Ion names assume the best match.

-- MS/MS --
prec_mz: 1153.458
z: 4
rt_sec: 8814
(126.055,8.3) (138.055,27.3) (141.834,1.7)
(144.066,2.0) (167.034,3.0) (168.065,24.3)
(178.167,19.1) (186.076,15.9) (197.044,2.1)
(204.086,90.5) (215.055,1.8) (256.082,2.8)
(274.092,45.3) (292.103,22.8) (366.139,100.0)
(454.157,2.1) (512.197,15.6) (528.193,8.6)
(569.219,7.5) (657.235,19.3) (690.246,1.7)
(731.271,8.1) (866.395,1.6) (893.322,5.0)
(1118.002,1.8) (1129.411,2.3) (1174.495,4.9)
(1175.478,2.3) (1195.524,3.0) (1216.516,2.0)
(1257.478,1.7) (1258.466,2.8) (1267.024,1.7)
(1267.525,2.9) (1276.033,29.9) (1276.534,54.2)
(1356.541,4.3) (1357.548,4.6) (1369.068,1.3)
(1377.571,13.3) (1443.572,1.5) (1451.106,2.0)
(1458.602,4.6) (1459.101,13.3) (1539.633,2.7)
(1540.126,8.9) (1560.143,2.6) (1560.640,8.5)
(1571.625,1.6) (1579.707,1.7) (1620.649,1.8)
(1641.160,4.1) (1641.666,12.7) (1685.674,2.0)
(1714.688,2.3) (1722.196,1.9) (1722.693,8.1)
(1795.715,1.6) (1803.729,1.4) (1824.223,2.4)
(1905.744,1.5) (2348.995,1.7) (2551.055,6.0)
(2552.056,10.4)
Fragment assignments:
b9	1129.411
b10	1257.478
b11	1356.541
b12	1443.572
b14	1571.625
b15	1685.674
HexNAc fragment	138.055
HexNAc fragment	144.066
HexNAc-2H2O	168.065
HexNAc-H2O	186.076
HexNAc	204.086
NeuAc-H2O	274.092
NeuAc	292.103
HexHexNAc	366.139
HexHexNAcFuc	512.197
Hex2HexNAc	528.193
HexHexNAcNeuAc	657.235
Y0++	1174.495
Y1++	1276.033
Y2++	1377.571
Y3++	1458.602
Y4++	1539.633
Y5++	1620.649
Y1	2551.055
Y1++ iso1	1276.534
b11 iso1	1357.548
Y3++ iso1	1459.101
Y4++ iso1	1540.126
Y1 iso1	2552.056
Suggested sequence: DEGDYFC[Carbamidomethyl]ELQVSGANPMSSN[Glycan:HexNAc5Hex5Fuc1NeuAc1]K (0.90)
PTMs: carbamidomethylation on C7 and an N-glycan of composition HexNAc5Hex5Fuc1NeuAc1 on N20
Chemical formula: C184H288N32O100S2
Calculated mass: 4609.7876 Da
Share of listed intensity explained: 80%
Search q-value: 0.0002
Protein: Thy-1 membrane glycoprotein (Thy1, P01831)
Protein's organism: Mus musculus
Observed mass: 4609.803 Da
Stretches of unproven order: D1-L9, G13-A14, P16-K21

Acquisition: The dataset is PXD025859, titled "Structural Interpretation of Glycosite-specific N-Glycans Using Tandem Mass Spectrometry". Digestion of the proteins employed trypsin. MS2 spectra: HCD, acquired on Orbitrap Fusion Lumos.